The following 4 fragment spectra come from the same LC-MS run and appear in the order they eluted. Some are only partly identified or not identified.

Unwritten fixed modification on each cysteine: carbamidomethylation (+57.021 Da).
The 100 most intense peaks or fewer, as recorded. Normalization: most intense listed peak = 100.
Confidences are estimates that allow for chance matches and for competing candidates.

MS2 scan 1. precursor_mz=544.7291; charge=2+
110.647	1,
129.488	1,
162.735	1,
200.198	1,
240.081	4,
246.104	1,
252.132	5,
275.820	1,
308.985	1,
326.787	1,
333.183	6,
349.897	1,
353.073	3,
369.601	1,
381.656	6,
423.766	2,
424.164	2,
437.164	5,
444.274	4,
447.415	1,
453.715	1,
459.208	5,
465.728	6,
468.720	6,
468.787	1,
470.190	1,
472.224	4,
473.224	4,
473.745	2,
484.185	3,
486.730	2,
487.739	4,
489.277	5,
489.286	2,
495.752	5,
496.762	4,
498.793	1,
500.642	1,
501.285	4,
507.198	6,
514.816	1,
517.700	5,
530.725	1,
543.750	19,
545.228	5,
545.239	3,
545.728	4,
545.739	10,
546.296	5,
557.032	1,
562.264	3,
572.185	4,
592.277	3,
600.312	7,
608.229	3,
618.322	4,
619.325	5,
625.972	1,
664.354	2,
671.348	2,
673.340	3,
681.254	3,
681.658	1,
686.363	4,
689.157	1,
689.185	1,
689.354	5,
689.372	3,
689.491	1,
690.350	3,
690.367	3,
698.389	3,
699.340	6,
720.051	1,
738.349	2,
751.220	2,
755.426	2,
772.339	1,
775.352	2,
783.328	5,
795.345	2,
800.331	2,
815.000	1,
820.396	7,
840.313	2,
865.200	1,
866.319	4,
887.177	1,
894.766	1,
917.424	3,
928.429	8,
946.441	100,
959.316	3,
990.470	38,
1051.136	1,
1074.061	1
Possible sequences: {"T(ph)SMAEGERK": "55%", "TS(ph)MAEGERK": "30%"}
Protein match: DNA-directed RNA polymerases I and III subunit RPAC2 (POLR1D, P0DPB6)
Assignments, taking the likeliest candidate:
m/z 489.28: y4
m/z 600.31: y5-H2O
m/z 618.32: y5
m/z 671.35: y6-H2O
m/z 689.35: y6
m/z 820.40: y7

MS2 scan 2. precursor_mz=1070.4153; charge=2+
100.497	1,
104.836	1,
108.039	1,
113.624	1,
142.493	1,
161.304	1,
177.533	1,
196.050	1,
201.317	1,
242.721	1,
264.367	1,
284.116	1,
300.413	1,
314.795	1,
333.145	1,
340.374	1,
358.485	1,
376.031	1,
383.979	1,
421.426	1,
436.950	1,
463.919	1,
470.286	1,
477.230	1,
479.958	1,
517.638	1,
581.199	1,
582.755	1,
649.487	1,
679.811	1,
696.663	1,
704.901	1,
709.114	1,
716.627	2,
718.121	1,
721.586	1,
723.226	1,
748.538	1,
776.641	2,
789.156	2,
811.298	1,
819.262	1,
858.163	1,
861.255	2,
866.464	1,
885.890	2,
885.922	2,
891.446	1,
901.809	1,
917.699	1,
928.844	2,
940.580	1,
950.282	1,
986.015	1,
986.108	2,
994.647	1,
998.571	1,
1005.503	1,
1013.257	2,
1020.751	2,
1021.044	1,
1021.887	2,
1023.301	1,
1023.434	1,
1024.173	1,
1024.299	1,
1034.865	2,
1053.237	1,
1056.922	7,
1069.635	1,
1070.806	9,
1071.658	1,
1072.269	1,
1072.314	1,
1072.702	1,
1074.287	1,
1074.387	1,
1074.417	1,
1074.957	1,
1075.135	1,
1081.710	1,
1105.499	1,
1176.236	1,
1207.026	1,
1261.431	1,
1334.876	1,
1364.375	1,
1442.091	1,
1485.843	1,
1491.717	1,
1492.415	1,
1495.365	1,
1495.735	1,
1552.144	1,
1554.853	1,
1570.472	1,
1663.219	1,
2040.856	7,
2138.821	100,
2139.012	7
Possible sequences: no reliable match

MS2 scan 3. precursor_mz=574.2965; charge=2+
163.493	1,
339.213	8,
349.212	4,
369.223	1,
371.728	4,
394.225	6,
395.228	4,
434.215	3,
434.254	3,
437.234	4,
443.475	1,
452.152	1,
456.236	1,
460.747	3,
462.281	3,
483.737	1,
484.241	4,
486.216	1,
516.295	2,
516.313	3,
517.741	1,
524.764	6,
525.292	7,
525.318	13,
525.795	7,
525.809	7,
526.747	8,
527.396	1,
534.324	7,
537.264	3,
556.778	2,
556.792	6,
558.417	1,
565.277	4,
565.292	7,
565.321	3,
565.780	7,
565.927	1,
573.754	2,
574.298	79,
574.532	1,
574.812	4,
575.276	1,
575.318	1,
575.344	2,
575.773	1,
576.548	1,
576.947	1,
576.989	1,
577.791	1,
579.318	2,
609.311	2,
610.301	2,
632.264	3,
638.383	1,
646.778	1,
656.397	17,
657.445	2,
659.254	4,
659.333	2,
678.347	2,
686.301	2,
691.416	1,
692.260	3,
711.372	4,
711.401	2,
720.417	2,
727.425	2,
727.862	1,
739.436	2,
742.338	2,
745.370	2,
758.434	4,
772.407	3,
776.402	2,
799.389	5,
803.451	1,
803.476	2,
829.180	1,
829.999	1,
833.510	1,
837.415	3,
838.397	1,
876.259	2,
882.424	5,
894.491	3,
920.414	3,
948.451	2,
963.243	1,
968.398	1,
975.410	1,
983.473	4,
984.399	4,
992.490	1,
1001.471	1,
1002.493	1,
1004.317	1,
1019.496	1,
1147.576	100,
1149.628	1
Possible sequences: {"GPRT(ph)PPITTK": "85%"}
PTMs: phosphorylation on T4 | Theoretical neutral mass: 1146.5798 Da | Matched intensity: 35% | Bonds covered: 5 of 9 | Protein match: Zinc finger CCCH domain-containing protein 13 (ZC3H13, Q5T200)
Assignments:
m/z 349.21: y3
m/z 394.23: b4-H3PO4
m/z 525.32: precursor-H3PO4(2+)
m/z 537.26: y9-NH3(2+)
m/z 565.29: precursor-H2O(2+)
m/z 565.78: precursor-NH3(2+)
m/z 574.30: precursor(2+)
m/z 638.38: y6-H2O
m/z 656.40: y6
m/z 686.30: b6
m/z 739.44: y7-H3PO4
m/z 799.39: b7
m/z 837.42: y7
m/z 882.42: b8-H2O
m/z 983.47: b9-H2O
m/z 1001.47: b9

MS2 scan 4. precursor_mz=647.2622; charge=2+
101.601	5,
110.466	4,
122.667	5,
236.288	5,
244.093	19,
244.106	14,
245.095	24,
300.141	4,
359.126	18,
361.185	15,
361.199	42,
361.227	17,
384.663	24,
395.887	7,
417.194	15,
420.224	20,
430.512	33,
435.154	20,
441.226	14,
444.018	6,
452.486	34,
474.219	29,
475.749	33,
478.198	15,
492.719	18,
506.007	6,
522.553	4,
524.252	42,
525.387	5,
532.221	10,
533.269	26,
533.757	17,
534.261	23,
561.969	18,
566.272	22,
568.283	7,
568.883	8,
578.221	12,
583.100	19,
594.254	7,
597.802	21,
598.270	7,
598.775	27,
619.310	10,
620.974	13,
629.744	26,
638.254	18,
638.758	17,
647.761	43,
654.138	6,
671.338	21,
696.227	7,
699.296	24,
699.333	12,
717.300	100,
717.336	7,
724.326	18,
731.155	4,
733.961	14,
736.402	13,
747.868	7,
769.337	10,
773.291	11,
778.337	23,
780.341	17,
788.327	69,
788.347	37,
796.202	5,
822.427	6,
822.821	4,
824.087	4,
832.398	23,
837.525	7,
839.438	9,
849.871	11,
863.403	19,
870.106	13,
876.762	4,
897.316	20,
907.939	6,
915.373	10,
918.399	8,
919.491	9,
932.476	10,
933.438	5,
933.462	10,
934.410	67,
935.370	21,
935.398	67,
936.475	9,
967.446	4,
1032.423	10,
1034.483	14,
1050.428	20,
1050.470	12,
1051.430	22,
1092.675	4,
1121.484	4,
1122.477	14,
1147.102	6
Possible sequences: not identified

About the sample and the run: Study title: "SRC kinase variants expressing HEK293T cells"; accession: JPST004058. The sample originates from Homo sapiens. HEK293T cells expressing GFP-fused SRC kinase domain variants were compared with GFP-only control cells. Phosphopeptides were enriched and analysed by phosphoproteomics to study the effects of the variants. Sample details: strain: HEK293T; material: cell lysate; extract: TiO2 phosphopeptide enrichment; genotype: GFP only (control). Protease: trypsin.